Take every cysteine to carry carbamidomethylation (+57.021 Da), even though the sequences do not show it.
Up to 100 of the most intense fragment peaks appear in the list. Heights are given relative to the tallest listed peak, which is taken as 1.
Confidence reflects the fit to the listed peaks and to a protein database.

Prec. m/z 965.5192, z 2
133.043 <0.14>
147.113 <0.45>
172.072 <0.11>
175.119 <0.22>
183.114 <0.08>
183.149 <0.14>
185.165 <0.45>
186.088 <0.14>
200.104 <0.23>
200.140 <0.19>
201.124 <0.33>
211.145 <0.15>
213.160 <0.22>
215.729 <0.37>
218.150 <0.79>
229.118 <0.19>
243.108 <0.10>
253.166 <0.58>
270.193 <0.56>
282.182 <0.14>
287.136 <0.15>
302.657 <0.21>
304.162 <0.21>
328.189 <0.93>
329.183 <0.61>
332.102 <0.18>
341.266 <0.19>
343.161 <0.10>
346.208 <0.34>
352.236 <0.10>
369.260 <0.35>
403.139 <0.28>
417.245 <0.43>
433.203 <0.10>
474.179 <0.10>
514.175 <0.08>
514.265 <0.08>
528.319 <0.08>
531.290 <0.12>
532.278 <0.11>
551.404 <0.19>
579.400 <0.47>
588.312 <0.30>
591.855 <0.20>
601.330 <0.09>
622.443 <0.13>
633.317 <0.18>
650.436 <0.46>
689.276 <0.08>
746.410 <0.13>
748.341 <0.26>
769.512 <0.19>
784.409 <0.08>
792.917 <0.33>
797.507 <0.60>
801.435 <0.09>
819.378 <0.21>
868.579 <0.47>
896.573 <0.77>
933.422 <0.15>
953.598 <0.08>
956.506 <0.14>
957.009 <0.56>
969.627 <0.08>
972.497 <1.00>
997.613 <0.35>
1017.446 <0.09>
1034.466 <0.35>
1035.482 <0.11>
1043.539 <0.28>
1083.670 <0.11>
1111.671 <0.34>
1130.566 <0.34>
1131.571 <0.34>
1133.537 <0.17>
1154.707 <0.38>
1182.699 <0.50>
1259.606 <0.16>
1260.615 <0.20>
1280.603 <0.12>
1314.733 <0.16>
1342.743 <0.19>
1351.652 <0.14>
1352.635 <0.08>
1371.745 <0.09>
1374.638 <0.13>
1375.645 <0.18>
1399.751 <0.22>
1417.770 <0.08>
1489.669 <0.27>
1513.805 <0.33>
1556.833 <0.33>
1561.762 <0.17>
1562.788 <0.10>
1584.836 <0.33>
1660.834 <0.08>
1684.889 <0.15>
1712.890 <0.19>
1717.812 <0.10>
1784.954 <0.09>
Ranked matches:
* LRVPIAFVTNACGNAQAK (99%)
Formula: C84H140N26O24S
Cleavages seen: 15 of 17
Source protein: Cat eye syndrome critical region protein 5 (EmuJ_000771600, A0A068YD55)
What each peak is: 147.113 -> y1 | 218.150 -> y2 | 346.208 -> y3 | 417.245 -> y4 | 531.290 -> y5 | 588.312 -> y6 | 748.341 -> y7 | 819.378 -> y8 | 933.422 -> y9 | 1034.466 -> y10 | 1133.537 -> y11 | 1280.603 -> y12 | 1351.652 -> y13 | 1561.762 -> y15 | 1660.834 -> y16 | 270.193 -> b2 | 369.260 -> b3 | 579.400 -> b5 | 650.436 -> b6 | 797.507 -> b7 | 896.573 -> b8 | 997.613 -> b9 | 1111.671 -> b10 | 1182.699 -> b11 | 591.855 -> b11^2 | 1342.743 -> b12 | 1399.751 -> b13 | 1513.805 -> b14 | 1584.836 -> b15 | 792.917 -> b15^2 | 1712.890 -> b16 | 200.140 -> y2-H2O | 201.124 -> y2-NH3 | 329.183 -> y3-NH3 | 514.265 -> y5-NH3 | 1017.446 -> y10-NH3 | 253.166 -> b2-NH3 | 352.236 -> b3-NH3 | 784.409 -> b15-NH3^2 | 341.266 -> a3 | 551.404 -> a5 | 622.443 -> a6 | 769.512 -> a7 | 868.579 -> a8 | 969.627 -> a9 | 1083.670 -> a10 | 1154.707 -> a11 | 1314.733 -> a12 | 1556.833 -> a15 | 1684.889 -> a16 | 956.506 -> precursor-H2O^2 | 957.009 -> precursor-NH3^2 | 172.072 -> int GN | 183.149 -> int PI-CO | 186.088 -> int NA | 200.104 -> int AQ | 211.145 -> int PI | 243.108 -> int GNA | 282.182 -> int PIA | 287.136 -> int TNA | 332.102 -> int CGN | 403.139 -> int NACG | 528.319 -> int PIAFV | 133.043 -> C(cam) immonium
Probable co-eluting peptide: IVDLNDESAPELTVEER, charge 2, m/z 964.98; its peaks: 175.119 -> y1 | 213.160 -> b2 | 304.162 -> y2 | 328.189 -> b3 | 433.203 -> y3 | 633.317 -> y5 | 746.410 -> y6 | 972.497 -> y8 | 1043.539 -> y9 | 1130.566 -> y10 | 1259.606 -> y11 | 1374.638 -> y12

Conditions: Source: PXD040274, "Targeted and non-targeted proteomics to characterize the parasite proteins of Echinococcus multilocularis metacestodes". Organism: Echinococcus multilocularis. Recorded for this sample: material: metacestode vesicle tissue; method: nanoLC C18, Q Exactive, data-dependent label-free. Peptides were generated by digestion with trypsin. Fragmentation by HCD.